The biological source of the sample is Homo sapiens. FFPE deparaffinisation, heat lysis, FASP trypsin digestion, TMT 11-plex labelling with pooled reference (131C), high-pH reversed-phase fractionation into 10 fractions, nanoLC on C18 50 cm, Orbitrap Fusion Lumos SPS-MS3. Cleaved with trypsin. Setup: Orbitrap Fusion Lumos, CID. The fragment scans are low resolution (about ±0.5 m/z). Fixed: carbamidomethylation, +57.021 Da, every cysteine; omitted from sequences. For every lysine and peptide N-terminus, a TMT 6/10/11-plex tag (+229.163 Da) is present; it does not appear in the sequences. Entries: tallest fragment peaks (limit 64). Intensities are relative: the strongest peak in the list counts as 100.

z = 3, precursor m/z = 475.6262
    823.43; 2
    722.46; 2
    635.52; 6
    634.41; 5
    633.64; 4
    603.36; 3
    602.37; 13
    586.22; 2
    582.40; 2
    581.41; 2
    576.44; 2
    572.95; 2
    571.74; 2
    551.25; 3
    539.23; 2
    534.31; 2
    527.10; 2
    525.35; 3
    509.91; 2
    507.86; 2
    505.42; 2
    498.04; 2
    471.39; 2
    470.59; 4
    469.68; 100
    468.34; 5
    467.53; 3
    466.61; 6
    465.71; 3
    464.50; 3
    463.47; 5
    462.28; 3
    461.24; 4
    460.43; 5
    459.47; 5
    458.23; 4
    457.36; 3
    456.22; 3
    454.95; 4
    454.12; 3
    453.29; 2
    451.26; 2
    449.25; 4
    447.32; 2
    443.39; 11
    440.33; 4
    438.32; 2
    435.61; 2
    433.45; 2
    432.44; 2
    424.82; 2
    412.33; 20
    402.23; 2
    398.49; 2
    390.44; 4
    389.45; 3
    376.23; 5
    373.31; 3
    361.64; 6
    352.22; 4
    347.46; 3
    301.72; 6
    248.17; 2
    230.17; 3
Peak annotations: 376.23 -> y1 +K, 505.42 -> y2 +E, 602.37 -> y3 +P, 722.46 -> b4, 412.33 -> b5++ +T, 469.68 -> precursor-H2O+++, 603.36 -> y3 isotope
Call: ELLHTPEK, probability 95%
Modifications: only the fixed ones
Precursor error: +8.9 ppm
Explained intensity: 44%
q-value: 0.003
Protein match: Epoxide hydrolase 1 (EPHX1, P07099)
Protein's organism: Homo sapiens
Measured neutral mass: 1423.857 Da
Termini: one end was not made by the enzyme
Order taken from the database: E1-H4